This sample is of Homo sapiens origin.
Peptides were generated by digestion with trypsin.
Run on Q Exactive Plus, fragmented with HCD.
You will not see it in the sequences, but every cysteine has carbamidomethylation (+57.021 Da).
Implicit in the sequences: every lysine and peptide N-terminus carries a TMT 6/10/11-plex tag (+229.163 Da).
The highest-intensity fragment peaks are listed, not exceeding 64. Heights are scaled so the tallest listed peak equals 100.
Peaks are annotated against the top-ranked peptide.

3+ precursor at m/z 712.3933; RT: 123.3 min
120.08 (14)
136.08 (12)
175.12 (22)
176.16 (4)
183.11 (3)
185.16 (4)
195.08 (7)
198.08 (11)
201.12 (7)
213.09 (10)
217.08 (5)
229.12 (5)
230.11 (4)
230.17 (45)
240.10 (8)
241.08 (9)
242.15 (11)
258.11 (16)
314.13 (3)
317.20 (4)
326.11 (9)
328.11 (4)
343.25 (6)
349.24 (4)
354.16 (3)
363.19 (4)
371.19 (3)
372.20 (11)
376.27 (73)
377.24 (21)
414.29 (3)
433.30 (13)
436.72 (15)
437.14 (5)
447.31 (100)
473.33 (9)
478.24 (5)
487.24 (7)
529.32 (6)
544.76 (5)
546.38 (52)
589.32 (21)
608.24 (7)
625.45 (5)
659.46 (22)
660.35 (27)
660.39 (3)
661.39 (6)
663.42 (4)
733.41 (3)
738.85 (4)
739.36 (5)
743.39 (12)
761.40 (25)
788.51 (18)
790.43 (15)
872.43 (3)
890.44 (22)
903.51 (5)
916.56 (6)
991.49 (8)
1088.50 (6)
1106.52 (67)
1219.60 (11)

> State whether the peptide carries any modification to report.
Negative.

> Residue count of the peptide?
The peptide has 15 residues.

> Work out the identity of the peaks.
{"y1 +K": 376.27, "y2 +A": 447.31, "y3 +V": 546.38, "y4 +L": 659.46, "y5 +E": 788.51, "y6 +Q": 916.56, "b1 +F": 377.24, "b3 +PD": 589.32, "b4 +A": 660.35, "b5 +T": 761.40, "b6 +E": 890.44, "b7 +T": 991.49, "b8 +D": 1106.52, "b9 +L": 1219.60, "b5-H2O": 743.39, "b6-H2O": 872.43, "b8-H2O": 1088.50, "a1": 349.24, "a5": 733.41, "int. DL-CO": 201.12, "int. PD": 213.09, "int. TD": 217.08, "int. DL": 229.12, "int. QE-CO": 230.11, "int. QE-H2O": 240.10, "int. LQ": 242.15, "int. QE": 258.11, "int. LQE": 371.19, "imm(F)": 120.08, "cleaved tag": 230.17}

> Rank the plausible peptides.
1. FPDATETDLQELVAK (99%)

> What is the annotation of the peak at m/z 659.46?
At m/z 659.46: y4, corresponding to the last 4 residues (LVAK), charge 1+.